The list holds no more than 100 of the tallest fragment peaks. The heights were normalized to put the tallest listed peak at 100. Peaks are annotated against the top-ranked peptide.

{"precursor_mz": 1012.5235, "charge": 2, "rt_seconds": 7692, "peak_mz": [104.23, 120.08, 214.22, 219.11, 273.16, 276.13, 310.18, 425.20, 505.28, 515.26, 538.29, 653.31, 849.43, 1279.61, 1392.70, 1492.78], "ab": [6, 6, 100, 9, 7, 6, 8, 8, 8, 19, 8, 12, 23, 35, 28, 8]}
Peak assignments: 120.08 is F immonium, 219.11 is b2, 276.13 is b3, 310.18 is y2, 425.20 is y3, 515.26 is b6-H2O, 538.29 is y4, 653.31 is y5, 849.43 is y7, 1279.61 is y11, 1392.70 is y12
Likeliest peptide: AFGTGVVLSTQNPVDLDYK
Match confidence: 99%
Modified residues: none
Elemental formula: C91H142N22O30
Intensity explained: 56%
Bonds covered: 9 of 18

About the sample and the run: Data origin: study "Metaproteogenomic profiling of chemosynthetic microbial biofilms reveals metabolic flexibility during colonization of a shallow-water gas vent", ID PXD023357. Protein cleavage by trypsin.